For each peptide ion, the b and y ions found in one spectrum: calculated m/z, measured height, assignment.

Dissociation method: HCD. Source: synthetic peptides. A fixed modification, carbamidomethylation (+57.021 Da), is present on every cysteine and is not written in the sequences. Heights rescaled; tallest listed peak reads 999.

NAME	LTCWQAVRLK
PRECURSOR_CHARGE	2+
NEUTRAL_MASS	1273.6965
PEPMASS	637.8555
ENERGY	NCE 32
# Product m/z;RelativeIntensity;annotation
147.113;140;y1
215.139;230;b2
260.197;100;y2
375.170;200;b3
416.298;460;y3
450.774;100;y7++
508.261;50;b8++
515.366;330;y4
530.790;859;y8++
561.249;30;b4
564.803;20;b9++
581.313;559;y9++
586.404;869;y5
689.308;20;b5
714.462;999;y6
760.345;30;b6
900.541;929;y7
1015.514;100;b8
1060.572;669;y8
1128.598;40;b9
1161.620;140;y9
//

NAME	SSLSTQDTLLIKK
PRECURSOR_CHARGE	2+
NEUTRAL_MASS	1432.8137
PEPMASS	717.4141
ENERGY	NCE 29
# Product m/z;RelativeIntensity;annotation
147.113;240;y1
175.071;260;b2
275.208;679;y2
288.155;230;b3
375.187;200;b4
388.292;280;y3
476.235;40;b5
479.800;60;y8++
501.376;200;y4
530.324;180;y9++
573.840;649;y10++
604.294;30;b6
614.460;80;y5
630.382;699;y11++
673.898;210;y12++
715.508;350;y6
719.321;70;b7
820.368;30;b8
830.535;400;y7
933.452;50;b9
958.593;460;y8
1046.536;90;b10
1059.641;669;y9
1146.673;999;y10
1159.620;50;b11
1259.757;120;y11
//

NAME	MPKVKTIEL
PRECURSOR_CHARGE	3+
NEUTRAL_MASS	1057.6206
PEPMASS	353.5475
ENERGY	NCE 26
# Product m/z;RelativeIntensity;annotation
132.102;999;y1
229.101;50;b2
261.145;40;y2
343.207;10;b6++
357.195;50;b3
399.749;160;b7++
415.771;30;y7++
456.264;80;b4
464.297;430;y8++
584.359;20;b5
603.371;50;y5
685.407;70;b6
702.440;160;y6
798.491;90;b7
830.535;80;y7
//